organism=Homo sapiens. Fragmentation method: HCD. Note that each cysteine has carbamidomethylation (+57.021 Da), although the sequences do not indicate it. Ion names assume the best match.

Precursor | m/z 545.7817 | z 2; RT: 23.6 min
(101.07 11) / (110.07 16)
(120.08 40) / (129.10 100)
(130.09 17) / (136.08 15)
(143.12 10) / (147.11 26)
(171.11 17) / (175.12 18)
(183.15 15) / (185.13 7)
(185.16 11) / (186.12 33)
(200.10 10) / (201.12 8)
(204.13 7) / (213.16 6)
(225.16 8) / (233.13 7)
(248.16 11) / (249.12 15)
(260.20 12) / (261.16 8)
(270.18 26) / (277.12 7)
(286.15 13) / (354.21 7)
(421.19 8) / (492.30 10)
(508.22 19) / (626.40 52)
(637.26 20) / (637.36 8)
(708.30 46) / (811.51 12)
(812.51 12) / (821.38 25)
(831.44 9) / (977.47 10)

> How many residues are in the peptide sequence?
A total of 11 residues.

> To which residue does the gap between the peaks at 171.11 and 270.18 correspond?
A residue mass of 99.07, that of valine (V), matches the observed gap of 99.07.

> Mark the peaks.
129.10	y1-H2O
130.09	y1-NH3
143.12	a2
147.11	y1
171.11	b2
186.12	y2-H2O
204.13	y2
261.16	y3
270.18	b3
421.19	y4
508.22	y5
637.26	y6
708.30	y7
821.38	y8
977.47	y10

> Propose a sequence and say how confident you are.
* LGVLAESCGGK (confidence 0.99)

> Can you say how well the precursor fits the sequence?
The m/z should be 545.7817 in theory, so the error is 0.0 ppm.

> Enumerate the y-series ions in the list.
y1, y2, y3, y4, y5, y6, y7, y8 and y10.

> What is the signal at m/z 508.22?
What appears at m/z 508.22 is y5, namely the last 5 residues (SCGGK), charge 1+.